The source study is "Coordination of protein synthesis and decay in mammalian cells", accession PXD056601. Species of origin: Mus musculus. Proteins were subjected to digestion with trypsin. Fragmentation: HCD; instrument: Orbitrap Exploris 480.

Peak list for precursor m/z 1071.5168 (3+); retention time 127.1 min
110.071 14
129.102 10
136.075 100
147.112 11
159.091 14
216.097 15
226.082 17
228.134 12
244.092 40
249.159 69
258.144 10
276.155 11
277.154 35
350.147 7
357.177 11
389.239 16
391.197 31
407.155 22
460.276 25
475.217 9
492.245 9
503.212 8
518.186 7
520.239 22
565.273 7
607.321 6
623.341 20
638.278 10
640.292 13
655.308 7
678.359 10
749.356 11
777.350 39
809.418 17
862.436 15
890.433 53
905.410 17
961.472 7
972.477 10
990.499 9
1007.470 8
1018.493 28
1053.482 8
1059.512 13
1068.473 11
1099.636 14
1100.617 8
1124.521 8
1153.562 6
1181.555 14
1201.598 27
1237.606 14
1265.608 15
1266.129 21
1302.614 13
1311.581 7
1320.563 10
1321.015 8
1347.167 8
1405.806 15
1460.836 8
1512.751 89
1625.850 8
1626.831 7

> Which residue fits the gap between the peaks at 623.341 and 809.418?
The step is 186.077; tryptophan (W) has residue mass 186.079 and matches it.

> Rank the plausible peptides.
YLNEYGAPDAGGLEHIPLGWSYWYALEK
Match confidence: 99%

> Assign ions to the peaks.
110.071 H immonium, 129.102 y1-H2O, 136.075 Y immonium, 147.112 y1, 159.091 W immonium, 216.097 int NE-CO, 226.082 int NE-H2O, 228.134 int LN, 244.092 int NE, 249.159 a2, 258.144 y2-H2O, 276.155 y2, 277.154 b2, 350.147 int YW, 357.177 int LNE, 389.239 y3, 391.197 b3, 407.155 int NEY, 460.276 y4, 492.245 a4, 503.212 b4-NH3, 520.239 b4, 623.341 y5, 809.418 y6, 972.477 y7, 1059.512 y8, 1201.598 y21^2+, 1302.614 y10, 1512.751 y12

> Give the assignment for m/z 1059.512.
m/z 1059.512 = y8; the last 8 residues (SYWYALEK), charge 1+.